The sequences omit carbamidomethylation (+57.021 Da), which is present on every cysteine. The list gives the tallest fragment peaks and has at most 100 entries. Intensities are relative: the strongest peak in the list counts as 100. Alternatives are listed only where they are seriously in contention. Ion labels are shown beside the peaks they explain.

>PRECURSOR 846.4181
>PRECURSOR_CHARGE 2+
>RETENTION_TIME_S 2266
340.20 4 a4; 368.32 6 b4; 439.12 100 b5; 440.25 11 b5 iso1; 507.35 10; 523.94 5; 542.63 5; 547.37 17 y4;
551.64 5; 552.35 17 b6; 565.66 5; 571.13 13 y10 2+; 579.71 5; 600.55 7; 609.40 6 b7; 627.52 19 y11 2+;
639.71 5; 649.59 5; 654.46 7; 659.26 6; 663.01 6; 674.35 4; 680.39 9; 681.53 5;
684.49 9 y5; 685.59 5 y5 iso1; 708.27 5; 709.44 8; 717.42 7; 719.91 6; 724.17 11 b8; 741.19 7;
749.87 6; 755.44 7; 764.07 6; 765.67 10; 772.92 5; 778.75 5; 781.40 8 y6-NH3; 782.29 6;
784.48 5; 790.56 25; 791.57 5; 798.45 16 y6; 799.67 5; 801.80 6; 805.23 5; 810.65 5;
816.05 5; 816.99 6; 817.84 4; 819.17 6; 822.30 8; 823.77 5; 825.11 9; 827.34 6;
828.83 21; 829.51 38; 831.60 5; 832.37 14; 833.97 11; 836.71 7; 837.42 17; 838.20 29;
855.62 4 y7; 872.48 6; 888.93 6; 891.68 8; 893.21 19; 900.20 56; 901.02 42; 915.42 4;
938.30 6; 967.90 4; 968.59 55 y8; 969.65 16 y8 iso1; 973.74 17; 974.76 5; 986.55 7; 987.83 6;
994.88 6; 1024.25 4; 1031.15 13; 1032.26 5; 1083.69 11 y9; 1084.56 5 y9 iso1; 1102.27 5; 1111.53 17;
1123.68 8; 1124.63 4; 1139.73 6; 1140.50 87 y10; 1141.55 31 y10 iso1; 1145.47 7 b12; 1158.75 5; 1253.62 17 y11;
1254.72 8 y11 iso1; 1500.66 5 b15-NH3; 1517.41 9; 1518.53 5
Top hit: (pyro)-QAANAIGDIGNHCIVR (confident)
Modified residues: cyclisation to pyroglutamate on the N-terminus | Calculated monoisotopic mass: 1690.8209 Da | Share of listed intensity explained: 42% | Bonds covered: 9 of 15 | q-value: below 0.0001 | Species: Verticillium longisporum | Measured neutral mass: 1690.822 Da | Residues whose order the peaks leave open: Q1-N4, C13-R16

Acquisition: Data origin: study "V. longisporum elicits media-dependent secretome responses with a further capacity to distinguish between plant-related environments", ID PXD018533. The sample was obtained from Verticillium longisporum. Supernatant proteins precipitated with TCA/acetone, separated by 12% SDS-PAGE, lanes cut into ten slices, in-gel trypsin digestion; C18 PepMap nano-LC with LTQ Velos Pro MS/MS; Proteome Discoverer Sequest/Mascot search, spectral counting. The protease here was trypsin. Instrument used: LTQ Orbitrap Velos. Fragmentation used: CID. MS2 resolution: low (0.5 m/z tolerance).